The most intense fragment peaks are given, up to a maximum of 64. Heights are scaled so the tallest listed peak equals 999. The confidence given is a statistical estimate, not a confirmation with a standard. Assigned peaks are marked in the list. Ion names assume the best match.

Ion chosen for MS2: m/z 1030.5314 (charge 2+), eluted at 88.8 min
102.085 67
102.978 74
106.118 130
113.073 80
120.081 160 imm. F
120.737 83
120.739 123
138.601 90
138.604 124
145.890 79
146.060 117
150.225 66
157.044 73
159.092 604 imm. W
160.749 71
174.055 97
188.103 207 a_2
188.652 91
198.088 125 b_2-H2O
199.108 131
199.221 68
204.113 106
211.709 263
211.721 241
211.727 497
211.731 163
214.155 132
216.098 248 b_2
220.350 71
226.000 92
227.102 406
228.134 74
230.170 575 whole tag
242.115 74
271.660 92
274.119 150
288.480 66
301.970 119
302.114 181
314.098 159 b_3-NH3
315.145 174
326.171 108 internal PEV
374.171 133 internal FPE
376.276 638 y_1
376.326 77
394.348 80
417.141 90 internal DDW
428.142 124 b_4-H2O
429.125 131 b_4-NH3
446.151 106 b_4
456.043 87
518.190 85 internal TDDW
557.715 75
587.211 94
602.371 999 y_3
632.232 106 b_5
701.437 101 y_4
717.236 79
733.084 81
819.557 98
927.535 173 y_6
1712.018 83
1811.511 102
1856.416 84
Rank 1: NTDDWQIIFPEVPEK[TMT6plex]
Chance of being right: 0.99
Chemical formula: C92[13C]4H143N20[15N]O29; Calculated mass: 2059.0465 Da; Error: +0.8 ppm; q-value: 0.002; Precursor neutral mass: 2059.048 Da; Residues the ladder does not order: N1-T2, Q6-F9, P10-E11, P13-E14

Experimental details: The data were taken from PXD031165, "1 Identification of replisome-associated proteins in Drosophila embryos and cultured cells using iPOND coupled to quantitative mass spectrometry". The sample comes from Drosophila melanogaster. Sample conditions: material: whole embryos; time: 3-5 h after egg laying (post-MZT); extract: iPOND streptavidin pull-down of EdU-labelled nascent chromatin; multiplexed conditions: EdU pulse and thymidine chase replicates. The protease here was trypsin. How were the ions fragmented? By HCD.